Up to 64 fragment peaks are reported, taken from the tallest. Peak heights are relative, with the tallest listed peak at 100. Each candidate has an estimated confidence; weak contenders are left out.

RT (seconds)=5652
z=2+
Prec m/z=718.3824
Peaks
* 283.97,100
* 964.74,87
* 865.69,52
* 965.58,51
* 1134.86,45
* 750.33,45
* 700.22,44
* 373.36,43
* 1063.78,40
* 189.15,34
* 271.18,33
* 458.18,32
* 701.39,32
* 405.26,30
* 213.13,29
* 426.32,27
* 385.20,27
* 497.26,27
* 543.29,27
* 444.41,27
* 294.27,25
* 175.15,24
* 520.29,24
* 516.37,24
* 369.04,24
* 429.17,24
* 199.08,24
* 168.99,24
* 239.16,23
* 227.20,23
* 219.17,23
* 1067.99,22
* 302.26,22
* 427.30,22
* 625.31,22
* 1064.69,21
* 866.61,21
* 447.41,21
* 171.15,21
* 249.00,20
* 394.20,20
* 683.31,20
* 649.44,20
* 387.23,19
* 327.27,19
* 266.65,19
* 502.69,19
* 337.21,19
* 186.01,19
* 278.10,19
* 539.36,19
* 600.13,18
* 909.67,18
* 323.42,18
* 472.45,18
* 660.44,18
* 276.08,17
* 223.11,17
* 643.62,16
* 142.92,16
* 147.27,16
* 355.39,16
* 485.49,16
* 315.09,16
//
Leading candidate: STLAVVDAAWQFK
Reliability: almost certain, 99%
Modified residues: none | Elemental formula: C67H102N16O19 | Precursor mass error: -0.3 ppm | Intensity explained: 34% | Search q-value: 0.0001
Peak annotations: 147.27: y1, 171.15: b2-18, 189.15: b2, 294.27: y2, 302.26: b3, 355.39: b4-18, 373.36: b4, 444.41: a5, 472.45: b5, 750.33: y6, 865.69: y7, 866.61: y7 isotope, 964.74: y8, 965.58: y8 isotope, 1063.78: y9, 1064.69: y9 isotope, 1134.86: y10

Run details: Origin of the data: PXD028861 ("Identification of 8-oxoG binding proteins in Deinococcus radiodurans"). The sample material stems from Deinococcus radiodurans R1 = ATCC 13939 = DSM 20539. Experimental condition: strain: R1 (ATCC 13939); material: whole-cell lysate; genotype: wild type; treatment: 8-oxoG-modified RNA bait; medium: TGY; time: harvested at OD600 0.8; extract: RNA affinity pull-down eluate. Protease: trypsin. The technique used to fragment the peptides was HCD. MS2 resolution: low (0.5 m/z tolerance).